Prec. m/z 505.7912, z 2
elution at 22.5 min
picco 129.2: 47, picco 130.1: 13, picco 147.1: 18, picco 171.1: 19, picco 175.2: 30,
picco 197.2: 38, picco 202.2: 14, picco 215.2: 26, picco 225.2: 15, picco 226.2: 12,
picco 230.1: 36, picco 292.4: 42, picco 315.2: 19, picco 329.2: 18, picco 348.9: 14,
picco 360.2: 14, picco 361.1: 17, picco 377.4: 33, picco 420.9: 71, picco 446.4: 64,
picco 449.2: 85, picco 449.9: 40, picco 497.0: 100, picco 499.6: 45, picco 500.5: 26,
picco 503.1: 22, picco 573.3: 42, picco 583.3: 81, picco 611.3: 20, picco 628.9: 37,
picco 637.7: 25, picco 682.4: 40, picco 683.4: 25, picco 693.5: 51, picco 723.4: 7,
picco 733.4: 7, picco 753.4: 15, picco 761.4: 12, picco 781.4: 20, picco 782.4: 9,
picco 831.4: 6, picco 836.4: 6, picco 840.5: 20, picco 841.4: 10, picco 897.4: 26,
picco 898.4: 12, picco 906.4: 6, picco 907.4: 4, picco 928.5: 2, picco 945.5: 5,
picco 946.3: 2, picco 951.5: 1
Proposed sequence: LGSGLHGTLR
Certainty: 99%
Modifications: none
Molecular formula: C43H75N15O13
Precursor error: +1.0 ppm
Bond coverage: 8 of 9
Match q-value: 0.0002
From protein: HECT domain E3 ubiquitin protein ligase 4 (Hectd4, E9Q2E4)
Position in protein: 336-345
Taxon: Mus musculus
Measured neutral mass: 1009.568 Da
Order not shown by the fragments: G7-T8
What each peak is:
* 171.1 = b2
* 175.2 = y1
* 230.1 = a3
* 292.4 = y5++
* 315.2 = b4
* 348.9 = y6++
* 377.4 = y7++
* 420.9 = y8++
* 446.4 = y4
* 449.2 = y9++
* 497.0 = precursor-H2O++
* 583.3 = y5
* 723.4 = b8
* 753.4 = y7
* 836.4 = b9
* 840.5 = y8
* 841.4 = y8 13C
* 897.4 = y9
* 898.4 = y9 13C

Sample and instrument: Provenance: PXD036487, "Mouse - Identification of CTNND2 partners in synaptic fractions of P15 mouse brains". Organism: Mus musculus. Sample conditions: strain: Swiss; material: brain synaptic membrane fraction; time: postnatal day 15. Digestion: trypsin. Mass spectrometer Orbitrap Fusion, fragmentation HCD. Fragments were measured at unit resolution, so match them within 0.5 m/z.